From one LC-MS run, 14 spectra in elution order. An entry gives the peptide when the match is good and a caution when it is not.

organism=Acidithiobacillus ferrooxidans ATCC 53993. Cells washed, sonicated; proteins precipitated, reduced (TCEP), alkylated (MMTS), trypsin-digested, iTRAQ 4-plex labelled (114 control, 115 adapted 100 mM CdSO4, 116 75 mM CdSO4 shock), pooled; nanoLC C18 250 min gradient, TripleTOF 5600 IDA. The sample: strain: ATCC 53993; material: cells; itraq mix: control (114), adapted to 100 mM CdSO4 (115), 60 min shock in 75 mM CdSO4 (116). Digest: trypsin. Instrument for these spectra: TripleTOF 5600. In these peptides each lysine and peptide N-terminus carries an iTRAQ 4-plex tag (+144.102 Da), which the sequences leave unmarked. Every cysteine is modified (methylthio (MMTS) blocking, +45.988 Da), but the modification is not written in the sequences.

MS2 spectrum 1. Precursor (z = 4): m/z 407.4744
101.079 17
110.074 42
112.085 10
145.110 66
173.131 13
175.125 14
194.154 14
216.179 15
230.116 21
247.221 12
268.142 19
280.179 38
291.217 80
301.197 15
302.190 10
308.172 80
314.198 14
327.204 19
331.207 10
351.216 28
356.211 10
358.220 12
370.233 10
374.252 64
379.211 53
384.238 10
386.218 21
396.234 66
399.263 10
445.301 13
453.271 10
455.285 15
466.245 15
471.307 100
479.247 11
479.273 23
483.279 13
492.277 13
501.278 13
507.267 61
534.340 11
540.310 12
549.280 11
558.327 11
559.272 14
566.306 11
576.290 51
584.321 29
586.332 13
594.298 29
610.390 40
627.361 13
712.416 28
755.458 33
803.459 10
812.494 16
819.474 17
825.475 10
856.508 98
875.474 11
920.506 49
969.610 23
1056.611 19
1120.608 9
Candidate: YAQSLTQRPM(ox)K (almost certain)
Modifications: oxidation on M10
Species: Acidithiobacillus ferrooxidans
Stretches of unproven order: Q7-M10
Assignments: 145.110 = intact tag; 280.179 = a1; 291.217 = y1; 308.172 = b1; 351.216 = a2; 374.252 = y2-CH4SO; 379.211 = b2; 471.307 = y3-CH4SO; 479.273 = a3; 507.267 = b3; 566.306 = a4; 576.290 = b4-H2O; 586.332 = b9-H2O^2; 594.298 = b4; 755.458 = y5-CH4SO; 819.474 = y5; 856.508 = y6-CH4SO; 920.506 = y6; 1120.608 = y8

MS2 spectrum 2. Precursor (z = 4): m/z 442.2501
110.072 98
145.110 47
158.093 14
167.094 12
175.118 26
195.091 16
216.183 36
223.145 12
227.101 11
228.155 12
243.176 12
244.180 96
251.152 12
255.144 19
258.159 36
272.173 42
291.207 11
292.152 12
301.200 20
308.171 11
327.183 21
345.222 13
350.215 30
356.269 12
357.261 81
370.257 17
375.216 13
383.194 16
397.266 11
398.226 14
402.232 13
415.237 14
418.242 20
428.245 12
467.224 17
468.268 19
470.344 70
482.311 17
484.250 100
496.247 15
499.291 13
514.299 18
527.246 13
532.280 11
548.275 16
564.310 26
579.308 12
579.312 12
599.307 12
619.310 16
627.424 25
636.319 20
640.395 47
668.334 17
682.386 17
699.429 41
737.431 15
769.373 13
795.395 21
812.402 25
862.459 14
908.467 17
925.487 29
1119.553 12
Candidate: VILLGHLGRDPEM(ox)R (highly likely)
Modifications: oxidation on M13
Stretches of unproven order: L4-M13
Assignments: 110.072 = H immonium; 145.110 = intact tag; 158.093 = y1-NH3; 175.118 = y1; 216.183 = a1; 244.180 = b1; 308.171 = internal LGH; 357.261 = b2; 470.344 = b3; 484.250 = y4-CH4SO; 812.402 = y7-CH4SO; 925.487 = y8-CH4SO

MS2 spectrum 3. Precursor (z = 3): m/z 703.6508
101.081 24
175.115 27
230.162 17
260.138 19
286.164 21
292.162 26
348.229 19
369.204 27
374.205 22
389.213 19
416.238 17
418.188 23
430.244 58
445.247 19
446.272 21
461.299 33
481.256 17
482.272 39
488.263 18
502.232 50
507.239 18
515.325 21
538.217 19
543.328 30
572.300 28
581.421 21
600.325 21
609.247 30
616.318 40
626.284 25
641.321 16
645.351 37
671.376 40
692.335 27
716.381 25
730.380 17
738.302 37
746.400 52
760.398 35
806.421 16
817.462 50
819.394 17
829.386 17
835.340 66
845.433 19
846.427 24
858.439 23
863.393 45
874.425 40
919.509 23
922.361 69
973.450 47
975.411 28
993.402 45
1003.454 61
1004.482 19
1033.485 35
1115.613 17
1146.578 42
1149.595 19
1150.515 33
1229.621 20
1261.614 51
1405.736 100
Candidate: SHLYDGGELASPECVGER (almost certain)
Modifications: only the fixed ones
Species: Acidithiobacillus ferrooxidans
Stretches of unproven order: S1-H2, L3-Y4, D5-G7, C14-R18
Assignments: 369.204 = b2; 502.232 = b8^2; 609.247 = y5; 645.351 = b4; 738.302 = y6; 835.340 = y7; 874.425 = b7; 922.361 = y8; 975.411 = y9-H2O; 993.402 = y9; 1003.454 = b8

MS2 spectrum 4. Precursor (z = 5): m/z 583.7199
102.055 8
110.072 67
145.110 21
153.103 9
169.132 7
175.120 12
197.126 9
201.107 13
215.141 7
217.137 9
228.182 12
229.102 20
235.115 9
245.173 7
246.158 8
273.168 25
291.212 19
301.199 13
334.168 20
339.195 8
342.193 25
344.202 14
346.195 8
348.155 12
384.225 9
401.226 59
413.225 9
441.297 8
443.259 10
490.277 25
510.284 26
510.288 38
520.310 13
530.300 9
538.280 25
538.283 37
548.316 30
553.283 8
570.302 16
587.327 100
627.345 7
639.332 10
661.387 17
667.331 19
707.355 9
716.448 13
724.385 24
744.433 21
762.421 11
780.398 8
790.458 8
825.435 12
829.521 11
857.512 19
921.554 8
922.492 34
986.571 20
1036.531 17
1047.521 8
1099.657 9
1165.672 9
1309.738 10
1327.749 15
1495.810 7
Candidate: QAGHEISSTKPVLEINPTHPMLAR (almost certain)
Modifications: only the fixed ones
Species: Acidithiobacillus ferrooxidans
Stretches of unproven order: S7-V12, L13-I15, M21-L22
Assignments: 102.055 = E immonium; 110.072 = H immonium; 145.110 = intact tag; 169.132 = internal PV-CO; 175.120 = y1; 197.126 = internal PV; 229.102 = internal PM; 245.173 = a1; 246.158 = y2; 273.168 = b1; 334.168 = b5^2; 344.202 = b2; 401.226 = b3; 413.225 = y7^2; 490.277 = y4; 510.288 = a4; 538.283 = b4; 548.316 = internal SSTK; 570.302 = y5-NH3; 587.327 = y5; 639.332 = a5; 667.331 = b5; 707.355 = y6-NH3; 724.385 = y6; 762.421 = b12^2; 780.398 = b6; 825.435 = y7; 922.492 = y8; 1036.531 = y9

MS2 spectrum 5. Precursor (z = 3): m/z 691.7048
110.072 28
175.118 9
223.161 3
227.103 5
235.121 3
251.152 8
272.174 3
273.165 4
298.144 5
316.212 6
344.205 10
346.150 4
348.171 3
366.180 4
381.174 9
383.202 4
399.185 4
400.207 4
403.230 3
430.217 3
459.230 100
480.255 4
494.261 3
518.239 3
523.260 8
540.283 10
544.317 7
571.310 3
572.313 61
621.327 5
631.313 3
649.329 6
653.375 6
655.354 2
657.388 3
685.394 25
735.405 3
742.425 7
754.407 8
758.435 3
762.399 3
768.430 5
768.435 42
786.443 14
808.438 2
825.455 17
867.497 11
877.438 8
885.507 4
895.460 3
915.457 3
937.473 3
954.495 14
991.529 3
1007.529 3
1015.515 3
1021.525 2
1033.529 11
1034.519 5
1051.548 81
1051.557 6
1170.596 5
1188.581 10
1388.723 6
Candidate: AGADIITVHPEATIHLDR (about even); AGADIITVHPEATLHLDR (about even)
I/L variants: identical fragment masses.
Assignments, taking the likeliest candidate: 110.072 = H immonium; 175.118 = y1; 227.103 = internal PE; 273.165 = b2; 316.212 = a3; 344.205 = b3; 399.185 = internal PEAT; 403.230 = y3; 459.230 = b4; 523.260 = y4-NH3; 540.283 = y4; 544.317 = a5; 572.313 = b5; 649.329 = internal PEATIH; 653.375 = y5; 685.394 = b6; 754.407 = y6; 768.435 = b7-H2O; 786.443 = b7; 808.438 = y7-NH3; 825.455 = y7; 867.497 = b8-H2O; 885.507 = b8; 937.473 = y8-NH3; 954.495 = y8; 1033.529 = y9-H2O; 1034.519 = y9-NH3; 1051.557 = y9; 1170.596 = y10-H2O; 1388.723 = y12

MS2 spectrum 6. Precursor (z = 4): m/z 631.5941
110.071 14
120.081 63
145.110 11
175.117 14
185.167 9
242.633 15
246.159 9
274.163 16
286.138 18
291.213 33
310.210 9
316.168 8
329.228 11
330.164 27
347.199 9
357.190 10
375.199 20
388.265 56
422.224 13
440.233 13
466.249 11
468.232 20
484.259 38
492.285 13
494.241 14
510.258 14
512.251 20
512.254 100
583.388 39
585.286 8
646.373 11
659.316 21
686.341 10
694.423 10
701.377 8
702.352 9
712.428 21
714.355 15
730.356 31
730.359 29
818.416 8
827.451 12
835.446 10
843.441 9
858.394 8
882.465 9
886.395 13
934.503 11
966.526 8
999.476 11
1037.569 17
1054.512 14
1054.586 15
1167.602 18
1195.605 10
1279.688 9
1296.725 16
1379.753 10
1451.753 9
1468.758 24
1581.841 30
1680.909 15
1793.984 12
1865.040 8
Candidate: ETHFALVLGDLEARDEPVLVR (almost certain)
Modifications: only the fixed ones
Species: Acidithiobacillus ferrooxidans
Stretches of unproven order: E1-T2, G9-D10, L11-E12, P17-V20
Assignments: 110.071 = H immonium; 120.081 = F immonium; 175.117 = y1; 246.159 = a1; 286.138 = internal LGD; 310.210 = internal PVL; 330.164 = b4^2; 347.199 = a2; 357.190 = b2-H2O; 375.199 = b2; 422.224 = b6^2; 484.259 = a3; 492.285 = y8^2; 494.241 = b3-H2O; 512.254 = b3; 583.388 = y5; 659.316 = b4; 694.423 = y6-H2O; 712.428 = y6; 730.359 = b5; 827.451 = y7; 843.441 = b6; 966.526 = y8-NH3; 1037.569 = b8-H2O; 1054.586 = y9; 1279.688 = y11-NH3; 1296.725 = y11; 1451.753 = b12-H2O; 1468.758 = y13; 1581.841 = y14; 1680.909 = y15; 1793.984 = y16; 1865.040 = y17

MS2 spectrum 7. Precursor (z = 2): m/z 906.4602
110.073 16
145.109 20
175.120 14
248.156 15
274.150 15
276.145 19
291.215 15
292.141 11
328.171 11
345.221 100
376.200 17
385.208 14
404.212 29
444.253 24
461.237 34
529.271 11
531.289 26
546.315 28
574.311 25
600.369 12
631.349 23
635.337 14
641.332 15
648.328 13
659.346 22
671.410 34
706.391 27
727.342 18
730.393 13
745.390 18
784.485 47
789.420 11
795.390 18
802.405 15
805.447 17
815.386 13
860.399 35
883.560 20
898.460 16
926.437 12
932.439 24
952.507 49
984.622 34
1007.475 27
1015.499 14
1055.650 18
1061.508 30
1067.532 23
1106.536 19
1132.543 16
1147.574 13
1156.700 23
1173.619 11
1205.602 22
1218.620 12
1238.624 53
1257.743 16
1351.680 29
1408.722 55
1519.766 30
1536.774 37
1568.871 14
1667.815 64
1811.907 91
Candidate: MQGLGNDFVVFDGIR (almost certain)
Modifications: only the fixed ones
Species: Acidithiobacillus ferrooxidans
Stretches of unproven order: G5-N6, F11-D12, G13-I14
Assignments: 145.109 = intact tag; 175.120 = y1; 248.156 = a1; 276.145 = b1; 345.221 = y3; 404.212 = b2; 461.237 = b3; 546.315 = a4; 574.311 = b4; 706.391 = y6; 745.390 = b6; 805.447 = y7; 860.399 = b7; 952.507 = y8; 1007.475 = b8; 1067.532 = y9; 1106.536 = b9; 1205.602 = b10; 1238.624 = y11; 1351.680 = y12; 1408.722 = y13; 1519.766 = y14-NH3; 1536.774 = y14; 1811.907 = p

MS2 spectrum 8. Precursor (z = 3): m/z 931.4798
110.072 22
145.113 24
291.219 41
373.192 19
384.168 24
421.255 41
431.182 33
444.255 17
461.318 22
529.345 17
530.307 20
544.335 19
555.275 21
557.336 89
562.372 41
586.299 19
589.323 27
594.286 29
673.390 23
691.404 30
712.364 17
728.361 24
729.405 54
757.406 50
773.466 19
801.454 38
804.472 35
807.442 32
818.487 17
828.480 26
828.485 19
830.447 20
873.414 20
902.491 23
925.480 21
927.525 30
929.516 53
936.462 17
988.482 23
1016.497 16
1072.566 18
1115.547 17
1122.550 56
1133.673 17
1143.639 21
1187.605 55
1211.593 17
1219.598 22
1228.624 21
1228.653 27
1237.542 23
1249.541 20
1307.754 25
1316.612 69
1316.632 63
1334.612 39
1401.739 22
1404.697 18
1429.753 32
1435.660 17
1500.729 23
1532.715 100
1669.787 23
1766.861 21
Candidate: LLGEPFQPPHPTPDGEESIADFVR (highly likely)
Modifications: only the fixed ones
Species: Acidithiobacillus ferrooxidans
Stretches of unproven order: L1-L2, G3-E4, P5-F6, P13-D14, G15-E16, S18-D21, F22-R24
Assignments: 110.072 = H immonium; 421.255 = y3; 529.345 = a4; 557.336 = b4; 773.466 = a6; 801.454 = b6; 807.442 = y7; 925.480 = p-H2O^3; 929.516 = b7; 936.462 = y8; 1122.550 = y10; 1211.593 = y22^2; 1316.612 = y12-H2O; 1334.612 = y12; 1435.660 = y13; 1532.715 = y14; 1669.787 = y15; 1766.861 = y16

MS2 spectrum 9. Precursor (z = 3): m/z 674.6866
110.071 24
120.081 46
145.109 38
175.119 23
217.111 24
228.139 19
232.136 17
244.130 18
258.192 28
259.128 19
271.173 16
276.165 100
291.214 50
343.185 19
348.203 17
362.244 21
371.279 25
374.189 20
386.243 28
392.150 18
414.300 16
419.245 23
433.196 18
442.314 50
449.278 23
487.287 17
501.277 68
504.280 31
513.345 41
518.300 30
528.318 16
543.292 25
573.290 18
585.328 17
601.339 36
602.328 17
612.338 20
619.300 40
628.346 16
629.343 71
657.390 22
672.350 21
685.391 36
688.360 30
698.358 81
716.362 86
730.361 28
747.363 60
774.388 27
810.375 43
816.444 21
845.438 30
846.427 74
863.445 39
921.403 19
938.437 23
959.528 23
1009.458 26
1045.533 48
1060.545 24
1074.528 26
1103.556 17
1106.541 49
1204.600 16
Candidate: LQDQSFVTLVQDLDTR (almost certain)
Modifications: only the fixed ones
Species: Acidithiobacillus ferrooxidans
Stretches of unproven order: Q2-D3, L13-D14
Assignments: 120.081 = F immonium; 145.109 = intact tag; 175.119 = y1; 244.130 = y4-NH3^2; 258.192 = b1; 276.165 = y2; 374.189 = y6^2; 501.277 = b3; 504.280 = y4; 601.339 = a4; 619.300 = y5; 629.343 = b4; 688.360 = y12-H2O^2; 698.358 = b5-H2O; 716.362 = b5; 747.363 = y6; 845.438 = b6-H2O; 846.427 = y7; 863.445 = b6; 959.528 = y8; 1045.533 = b8-H2O; 1060.545 = y9

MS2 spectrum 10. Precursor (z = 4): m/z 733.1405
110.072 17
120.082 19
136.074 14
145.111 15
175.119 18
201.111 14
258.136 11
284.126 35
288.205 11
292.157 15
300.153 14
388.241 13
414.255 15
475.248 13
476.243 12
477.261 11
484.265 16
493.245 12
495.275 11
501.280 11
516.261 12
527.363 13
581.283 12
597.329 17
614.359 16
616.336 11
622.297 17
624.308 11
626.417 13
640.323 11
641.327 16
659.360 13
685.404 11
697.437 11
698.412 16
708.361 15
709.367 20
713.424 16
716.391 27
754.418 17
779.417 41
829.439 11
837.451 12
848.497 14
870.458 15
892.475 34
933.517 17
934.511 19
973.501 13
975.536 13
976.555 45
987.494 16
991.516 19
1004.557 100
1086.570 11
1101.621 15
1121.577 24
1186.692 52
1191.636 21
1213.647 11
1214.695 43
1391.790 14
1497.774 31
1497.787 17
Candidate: AREIVYGAPLPADLQAEVLAGYAELR (highly likely)
Modifications: only the fixed ones
Species: Acidithiobacillus ferrooxidans
Stretches of unproven order: A1-E3, V5-G7, P11-D13, L14-Q15, A16-V18, G21-E24
Assignments: 136.074 = Y immonium; 175.119 = y1; 288.205 = y2; 300.153 = internal ADL; 484.265 = b3-NH3; 501.280 = b3; 614.359 = b4; 708.361 = y6; 779.417 = y7; 892.475 = y8; 933.517 = b7; 1004.557 = b8; 1101.621 = b9; 1191.636 = y11; 1214.695 = b10; 1497.787 = b13

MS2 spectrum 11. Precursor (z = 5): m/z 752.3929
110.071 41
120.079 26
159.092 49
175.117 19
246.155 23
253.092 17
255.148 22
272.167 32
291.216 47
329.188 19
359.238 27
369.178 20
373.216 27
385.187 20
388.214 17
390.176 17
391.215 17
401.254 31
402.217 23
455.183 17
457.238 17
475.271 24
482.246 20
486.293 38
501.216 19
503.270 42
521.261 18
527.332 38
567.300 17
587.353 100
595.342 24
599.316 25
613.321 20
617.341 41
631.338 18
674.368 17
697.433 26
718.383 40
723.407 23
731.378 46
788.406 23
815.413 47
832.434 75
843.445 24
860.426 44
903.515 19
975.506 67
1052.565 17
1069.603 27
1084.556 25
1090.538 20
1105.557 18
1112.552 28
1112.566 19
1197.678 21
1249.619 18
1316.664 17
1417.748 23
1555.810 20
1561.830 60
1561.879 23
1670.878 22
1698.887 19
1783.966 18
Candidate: TLIDPDRILQHDHLVIDGVDVSGSWNTMITPR (highly likely)
Modifications: only the fixed ones
Species: Acidithiobacillus ferrooxidans
Stretches of unproven order: I3-D4, P5-D12, L14-G23, S24-W25
Assignments: 110.071 = H immonium; 159.092 = W immonium; 175.117 = y1; 246.155 = b1; 255.148 = y2-NH3; 272.167 = y2; 359.238 = b2; 373.216 = y3; 486.293 = y4; 587.353 = b4; 617.341 = y5; 718.383 = y6; 723.407 = internal PDRILQ; 815.413 = y7-NH3; 832.434 = y7; 1090.538 = y20-NH3^2; 1105.557 = y9; 1561.830 = b12; 1698.887 = b13

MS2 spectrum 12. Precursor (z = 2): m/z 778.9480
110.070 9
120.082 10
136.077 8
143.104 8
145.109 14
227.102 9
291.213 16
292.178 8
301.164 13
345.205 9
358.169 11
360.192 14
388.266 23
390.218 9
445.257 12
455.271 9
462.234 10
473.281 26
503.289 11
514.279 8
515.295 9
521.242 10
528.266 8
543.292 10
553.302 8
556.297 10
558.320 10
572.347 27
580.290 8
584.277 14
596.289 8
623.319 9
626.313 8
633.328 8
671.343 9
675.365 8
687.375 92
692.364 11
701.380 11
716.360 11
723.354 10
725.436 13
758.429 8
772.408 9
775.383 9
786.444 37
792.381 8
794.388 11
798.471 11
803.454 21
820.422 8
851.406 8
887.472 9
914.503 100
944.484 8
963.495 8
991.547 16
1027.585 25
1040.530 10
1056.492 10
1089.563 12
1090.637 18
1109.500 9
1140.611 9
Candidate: AGSLVDVQILEGLV (highly likely)
Modifications: only the fixed ones
Species: Acidithiobacillus ferrooxidans
Stretches of unproven order: A1-L4, L10-V14
Assignments: 145.109 = intact tag; 455.271 = b4-H2O; 473.281 = b4; 572.347 = b5; 687.375 = b6; 786.444 = b7; 914.503 = b8; 1027.585 = b9

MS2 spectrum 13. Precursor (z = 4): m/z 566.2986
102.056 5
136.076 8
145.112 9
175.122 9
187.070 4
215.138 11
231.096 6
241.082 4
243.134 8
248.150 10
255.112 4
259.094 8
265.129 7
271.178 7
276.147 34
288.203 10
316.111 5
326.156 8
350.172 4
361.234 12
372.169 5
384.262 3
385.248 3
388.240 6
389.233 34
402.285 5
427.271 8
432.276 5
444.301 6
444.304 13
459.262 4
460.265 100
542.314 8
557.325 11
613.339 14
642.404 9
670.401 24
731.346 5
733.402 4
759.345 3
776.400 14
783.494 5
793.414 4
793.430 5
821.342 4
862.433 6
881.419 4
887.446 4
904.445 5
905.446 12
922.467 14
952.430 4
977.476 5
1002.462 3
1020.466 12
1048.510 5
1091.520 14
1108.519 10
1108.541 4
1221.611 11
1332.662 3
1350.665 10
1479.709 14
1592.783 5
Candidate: MIAPILEEIADEYADRLR (almost certain)
Modifications: only the fixed ones
Species: Acidithiobacillus ferrooxidans
Stretches of unproven order: A10-D11, Y13-D15
Assignments: 102.056 = E immonium; 136.076 = Y immonium; 175.122 = y1; 187.070 = internal AD; 215.138 = internal LE-CO; 231.096 = internal EE-CO; 241.082 = internal EE-H2O; 243.134 = internal LE; 248.150 = a1; 259.094 = internal EE; 271.178 = y2-NH3; 276.147 = b1; 288.203 = y2; 361.234 = a2; 389.233 = b2; 427.271 = y3-NH3; 432.276 = a3; 444.304 = y3; 460.265 = b3; 542.314 = y4-NH3; 557.325 = b4; 613.339 = y5-NH3; 670.401 = b5; 731.346 = y12-H2O^2; 776.400 = y6-NH3; 783.494 = b6; 793.430 = y6; 904.445 = y7-H2O; 905.446 = y7-NH3; 922.467 = y7; 1020.466 = y8-NH3; 1091.520 = y9-NH3; 1108.541 = y9; 1221.611 = y10; 1332.662 = y11-H2O; 1350.665 = y11; 1479.709 = y12; 1592.783 = y13

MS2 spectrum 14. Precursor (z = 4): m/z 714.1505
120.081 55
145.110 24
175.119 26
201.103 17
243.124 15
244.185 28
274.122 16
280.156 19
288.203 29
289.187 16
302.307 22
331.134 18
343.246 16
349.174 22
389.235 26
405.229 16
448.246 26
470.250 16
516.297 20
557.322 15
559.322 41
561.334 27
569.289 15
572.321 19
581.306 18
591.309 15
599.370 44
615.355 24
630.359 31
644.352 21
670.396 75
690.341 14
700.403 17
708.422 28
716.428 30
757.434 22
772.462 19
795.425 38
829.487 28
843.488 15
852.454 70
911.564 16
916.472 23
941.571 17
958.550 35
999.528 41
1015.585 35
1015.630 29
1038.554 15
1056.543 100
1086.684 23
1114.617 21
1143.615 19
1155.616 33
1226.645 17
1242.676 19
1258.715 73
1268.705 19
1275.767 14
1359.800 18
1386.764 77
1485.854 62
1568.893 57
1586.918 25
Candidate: MLPLALQAAETLAAEDIELTVIDLR (highly likely)
Modifications: only the fixed ones
Species: Acidithiobacillus ferrooxidans
Stretches of unproven order: M1-L2, P3-L4, L6-Q7, A8-A13, A14-I17, E18-L19, T20-D23
Assignments: 145.110 = intact tag; 175.119 = y1; 288.203 = y2; 389.235 = b2; 599.370 = b4; 670.396 = b5; 716.428 = y6; 911.564 = b7; 958.550 = y8; 1386.764 = y12